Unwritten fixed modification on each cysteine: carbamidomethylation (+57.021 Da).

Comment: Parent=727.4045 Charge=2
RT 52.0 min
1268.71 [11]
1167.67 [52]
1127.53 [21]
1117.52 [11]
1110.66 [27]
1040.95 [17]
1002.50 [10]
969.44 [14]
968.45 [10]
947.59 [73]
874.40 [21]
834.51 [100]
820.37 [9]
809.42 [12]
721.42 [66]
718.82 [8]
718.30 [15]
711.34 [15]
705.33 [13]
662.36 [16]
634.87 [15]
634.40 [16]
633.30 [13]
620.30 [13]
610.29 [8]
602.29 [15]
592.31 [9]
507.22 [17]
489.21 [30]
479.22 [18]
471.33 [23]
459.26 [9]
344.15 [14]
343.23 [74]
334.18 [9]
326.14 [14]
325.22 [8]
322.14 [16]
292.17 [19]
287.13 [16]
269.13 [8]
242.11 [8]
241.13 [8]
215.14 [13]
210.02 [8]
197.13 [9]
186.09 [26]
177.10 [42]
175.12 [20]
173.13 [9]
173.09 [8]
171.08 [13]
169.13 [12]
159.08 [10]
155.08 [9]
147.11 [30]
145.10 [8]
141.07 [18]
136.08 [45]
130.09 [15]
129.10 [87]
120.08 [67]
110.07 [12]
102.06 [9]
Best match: GGATGYILSYKPVK 0.99
Formula: C68H108N16O19
Monoisotopic mass: 1452.7977 Da
Precursor error: -2.2 ppm
Backbone bonds with an ion: 10 of 13
Organism: Homo sapiens
Order taken from the database: G1-A3, P12-V13
Fragment assignments:
1268.71 [11] y11
1167.67 [52] y10
1127.53 [21] ?
1117.52 [11] ?
1110.66 [27] y9
1040.95 [17] ?
1002.50 [10] ?
969.44 [14] ?
968.45 [10] ?
947.59 [73] y8
874.40 [21] ?
834.51 [100] y7
820.37 [9] ?
809.42 [12] ?
721.42 [66] y6
718.82 [8] ?
718.30 [15] ?
711.34 [15] ?
705.33 [13] ?
662.36 [16] ?
634.87 [15] y11 2+
634.40 [16] y5
633.30 [13] ?
620.30 [13] b7
610.29 [8] ?
602.29 [15] b7-H2O
592.31 [9] a7
507.22 [17] b6
489.21 [30] b6-H2O
479.22 [18] a6
471.33 [23] y4
459.26 [9] ?
344.15 [14] b5
343.23 [74] y3
334.18 [9] int GYI
326.14 [14] b5-H2O
325.22 [8] y3-H2O
322.14 [16] int TGY
292.17 [19] int YK
287.13 [16] b4
269.13 [8] b4-H2O
242.11 [8] ?
241.13 [8] ?
215.14 [13] ?
210.02 [8] ?
197.13 [9] int PV
186.09 [26] b3
177.10 [42] ?
175.12 [20] ?
173.13 [9] ?
173.09 [8] int AT
171.08 [13] ?
169.13 [12] int PV-CO
159.08 [10] int TG
155.08 [9] int AT-H2O
147.11 [30] y1
145.10 [8] int AT-CO
141.07 [18] int TG-H2O
136.08 [45] immonium Y
130.09 [15] y1-NH3
129.10 [87] y1-H2O
120.08 [67] ?
110.07 [12] ?
102.06 [9] ?

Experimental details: The sample was prepared from Homo sapiens. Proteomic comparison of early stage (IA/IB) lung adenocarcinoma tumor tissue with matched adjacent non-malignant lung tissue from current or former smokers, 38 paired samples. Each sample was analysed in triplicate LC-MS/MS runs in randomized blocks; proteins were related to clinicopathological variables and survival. For these spectra the fragmentation method was HCD.